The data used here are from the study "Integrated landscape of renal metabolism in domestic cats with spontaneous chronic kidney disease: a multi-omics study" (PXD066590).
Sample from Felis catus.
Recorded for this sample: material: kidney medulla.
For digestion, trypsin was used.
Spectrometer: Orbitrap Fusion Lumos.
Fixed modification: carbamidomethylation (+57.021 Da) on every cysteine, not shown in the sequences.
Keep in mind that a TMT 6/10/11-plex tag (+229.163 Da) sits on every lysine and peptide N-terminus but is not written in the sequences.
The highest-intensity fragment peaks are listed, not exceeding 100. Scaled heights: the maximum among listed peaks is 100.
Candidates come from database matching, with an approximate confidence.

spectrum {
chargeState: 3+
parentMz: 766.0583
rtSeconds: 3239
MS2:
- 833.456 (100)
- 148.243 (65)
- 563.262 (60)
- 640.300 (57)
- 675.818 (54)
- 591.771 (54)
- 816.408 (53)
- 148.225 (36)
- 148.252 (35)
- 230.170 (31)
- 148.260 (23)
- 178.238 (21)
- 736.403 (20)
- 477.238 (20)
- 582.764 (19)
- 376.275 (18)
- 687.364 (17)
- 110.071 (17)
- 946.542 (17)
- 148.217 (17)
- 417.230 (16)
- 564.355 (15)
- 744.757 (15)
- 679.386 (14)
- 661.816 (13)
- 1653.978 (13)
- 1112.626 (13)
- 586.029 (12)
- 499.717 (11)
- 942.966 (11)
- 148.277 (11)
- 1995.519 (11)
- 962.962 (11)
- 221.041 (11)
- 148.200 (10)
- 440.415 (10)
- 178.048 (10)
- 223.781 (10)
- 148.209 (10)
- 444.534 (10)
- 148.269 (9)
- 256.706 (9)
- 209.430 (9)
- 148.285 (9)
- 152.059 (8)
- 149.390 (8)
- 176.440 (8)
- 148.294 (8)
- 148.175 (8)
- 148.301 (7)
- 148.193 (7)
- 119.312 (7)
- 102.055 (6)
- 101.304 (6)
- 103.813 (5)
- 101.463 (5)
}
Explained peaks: 376.275 = y1 +K, 564.355 = y3 +TS, 679.386 = y4 +D, 736.403 = y5 +G, 833.456 = y6 +P, 417.230 = y6^2, 946.542 = y7 +L, 687.364 = b4, 816.408 = b5 +E, 477.238 = b6^2 +H, 563.262 = b8^2 +GD, 591.771 = b9^2 +G, 640.300 = b10^2 +P, 675.818 = b11^2 +A, 582.764 = b9-18^2, 102.055 = imm. E, 110.071 = imm. H, 230.170 = tag ion
First choice: AWEAEHGDGPALPGDTSK
Assignment confidence: confident
Formula: C95[13C]8H156N24[15N]2O33
Monoisotopic mass: 2295.1537 Da
Error: -0.3 ppm
Explained intensity: 54%
Cleavages seen: 12 of 17
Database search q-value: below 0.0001
Protein match: Perilipin (PLIN5, A0ABI8AR84)
Neutral mass: 2295.153 Da